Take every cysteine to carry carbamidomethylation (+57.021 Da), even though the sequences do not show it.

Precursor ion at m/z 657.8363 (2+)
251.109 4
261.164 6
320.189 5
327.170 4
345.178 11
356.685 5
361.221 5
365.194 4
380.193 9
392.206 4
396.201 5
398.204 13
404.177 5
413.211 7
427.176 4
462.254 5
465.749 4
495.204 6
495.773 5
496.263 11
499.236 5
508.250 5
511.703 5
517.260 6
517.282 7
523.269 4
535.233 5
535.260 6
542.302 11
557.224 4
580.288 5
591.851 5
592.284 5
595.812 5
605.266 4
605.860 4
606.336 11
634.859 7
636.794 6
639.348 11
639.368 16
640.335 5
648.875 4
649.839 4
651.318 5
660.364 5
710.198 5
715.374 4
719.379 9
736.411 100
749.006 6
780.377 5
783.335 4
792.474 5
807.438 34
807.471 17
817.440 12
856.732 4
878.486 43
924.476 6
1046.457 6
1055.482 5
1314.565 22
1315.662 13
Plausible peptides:
1. YSSVAAPPPSNPK | 90%
Modified residues: none; Formula: C59H91N15O19; Calculated mass: 1313.6616 Da
Matched peaks: 736.411 [y7]; 878.486 [y9]; 807.438 [y8]; 542.302 [y5]; 639.348 [y6]; 719.379 [y7-NH3]; 508.250 [b5]; 251.109 [b2]

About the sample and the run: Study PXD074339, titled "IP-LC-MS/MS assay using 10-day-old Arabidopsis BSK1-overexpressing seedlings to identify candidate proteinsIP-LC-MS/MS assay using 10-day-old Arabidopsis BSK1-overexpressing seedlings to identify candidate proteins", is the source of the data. Source species: Arabidopsis thaliana. Conditions of this sample: material: seedlings; time: 10 days; extract: anti-GFP immunoprecipitation. Cleavage enzyme: trypsin. Fragmentation was carried out by CID, with timsTOF Pro as the instrument.